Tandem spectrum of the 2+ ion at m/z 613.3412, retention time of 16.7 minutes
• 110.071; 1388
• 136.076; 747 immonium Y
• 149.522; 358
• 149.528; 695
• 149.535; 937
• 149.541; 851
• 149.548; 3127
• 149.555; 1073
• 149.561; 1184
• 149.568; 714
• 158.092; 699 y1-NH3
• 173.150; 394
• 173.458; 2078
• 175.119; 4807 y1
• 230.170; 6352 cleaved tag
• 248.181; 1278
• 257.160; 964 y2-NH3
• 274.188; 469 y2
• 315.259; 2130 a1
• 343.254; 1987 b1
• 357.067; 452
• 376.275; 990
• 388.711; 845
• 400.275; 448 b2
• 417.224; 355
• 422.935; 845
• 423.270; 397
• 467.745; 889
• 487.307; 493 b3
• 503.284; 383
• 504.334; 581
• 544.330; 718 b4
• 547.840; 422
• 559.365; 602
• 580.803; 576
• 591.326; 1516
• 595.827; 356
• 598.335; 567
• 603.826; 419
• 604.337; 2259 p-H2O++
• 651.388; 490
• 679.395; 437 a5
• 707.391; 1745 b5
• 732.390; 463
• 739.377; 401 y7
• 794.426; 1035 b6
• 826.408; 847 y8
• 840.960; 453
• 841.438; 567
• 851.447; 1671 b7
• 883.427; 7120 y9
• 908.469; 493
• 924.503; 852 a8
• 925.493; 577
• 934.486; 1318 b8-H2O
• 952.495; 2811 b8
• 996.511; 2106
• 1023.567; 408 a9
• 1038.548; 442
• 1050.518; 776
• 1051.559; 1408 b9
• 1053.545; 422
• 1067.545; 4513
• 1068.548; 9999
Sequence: (tmt)-IGSGYSGTVR
Probability: 0.99
Runners-up: none
Modifications: a TMT 6/10/11-plex tag on the N-terminus; Explained intensity: 48%; Bonds covered: 9 of 9; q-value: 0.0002; Organism: Homo sapiens

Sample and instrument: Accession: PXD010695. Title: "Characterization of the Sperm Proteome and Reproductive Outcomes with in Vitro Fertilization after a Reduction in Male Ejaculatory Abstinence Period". Sample source (organism): Homo sapiens. The sample: material: sperm from semen; clinical group: normal. The proteins underwent trypsin digestion. The instrument in this experiment was Orbitrap Fusion; ions were fragmented by HCD.